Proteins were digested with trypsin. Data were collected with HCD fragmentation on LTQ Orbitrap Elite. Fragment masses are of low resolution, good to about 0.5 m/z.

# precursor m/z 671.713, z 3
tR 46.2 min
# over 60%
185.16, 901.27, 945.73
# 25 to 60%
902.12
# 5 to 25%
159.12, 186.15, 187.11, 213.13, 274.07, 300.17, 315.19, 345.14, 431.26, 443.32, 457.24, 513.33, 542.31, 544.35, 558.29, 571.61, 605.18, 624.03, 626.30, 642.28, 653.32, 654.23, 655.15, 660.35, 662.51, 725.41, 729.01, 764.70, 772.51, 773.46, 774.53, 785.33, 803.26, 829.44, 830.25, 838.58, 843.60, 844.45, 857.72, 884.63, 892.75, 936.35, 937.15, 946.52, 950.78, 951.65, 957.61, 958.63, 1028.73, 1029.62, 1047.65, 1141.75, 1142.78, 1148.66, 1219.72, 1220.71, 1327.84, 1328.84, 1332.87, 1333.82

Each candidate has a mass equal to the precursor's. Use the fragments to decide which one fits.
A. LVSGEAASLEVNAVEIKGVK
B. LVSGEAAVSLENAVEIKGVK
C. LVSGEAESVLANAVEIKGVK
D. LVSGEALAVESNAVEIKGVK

C fits best. A count of matched b and y ions gives 14 for A, 14 for B, 19 for C and 14 for D.

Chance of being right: 0.99
Peaks accounted for:
901.27: y18^2
185.16: a2
213.13: b2
1141.75: y11
1028.73: y10
1029.62: y10 isotope
957.61: y9
443.32: y13^3
1142.78: y11 isotope
764.70: y15^2
729.01: y14^2
958.63: y9 isotope
857.72: y17^2
773.46: b8
884.63: b18^2
844.45: a9
843.60: y8
772.51: y7
431.26: y4
300.17: b3
571.61: y11^2
950.78: y19^2
1327.84: y13
544.35: y5